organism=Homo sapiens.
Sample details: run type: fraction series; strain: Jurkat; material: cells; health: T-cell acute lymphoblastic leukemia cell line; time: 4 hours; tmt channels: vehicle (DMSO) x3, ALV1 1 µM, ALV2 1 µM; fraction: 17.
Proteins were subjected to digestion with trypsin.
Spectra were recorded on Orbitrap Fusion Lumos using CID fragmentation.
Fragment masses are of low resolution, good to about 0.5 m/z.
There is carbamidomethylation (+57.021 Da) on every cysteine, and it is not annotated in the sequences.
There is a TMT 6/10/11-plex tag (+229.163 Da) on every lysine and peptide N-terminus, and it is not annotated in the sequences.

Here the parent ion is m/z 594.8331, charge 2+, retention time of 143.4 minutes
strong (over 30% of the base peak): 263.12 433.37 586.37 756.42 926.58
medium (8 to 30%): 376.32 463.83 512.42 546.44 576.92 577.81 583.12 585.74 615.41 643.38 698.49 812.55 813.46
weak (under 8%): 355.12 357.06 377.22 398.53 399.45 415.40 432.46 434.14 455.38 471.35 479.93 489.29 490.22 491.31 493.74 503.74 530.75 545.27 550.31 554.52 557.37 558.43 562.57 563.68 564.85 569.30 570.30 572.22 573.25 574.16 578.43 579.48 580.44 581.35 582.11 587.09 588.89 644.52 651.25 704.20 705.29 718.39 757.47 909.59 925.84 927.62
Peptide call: QININNPF [secure]
Modifications: only the fixed ones; Precursor error: +1.2 ppm; Source protein: Cleavage and polyadenylation specificity factor subunit 3 (CPSF3, Q9UKF6); Residues: 296-303; Taxon: Homo sapiens; Measured neutral mass: 1187.652 Da
Peak assignments:
y(2): 263.12
y(3): 377.22
b(2): 471.35
y(4): 491.31
a(3): 557.37
precursor-H2O(2+): 585.74
b(4): 698.49
y(6): 718.39
b(5): 812.55
b(5) isotope: 813.46
b(6)-NH3: 909.59
b(6): 926.58
b(6) isotope: 927.62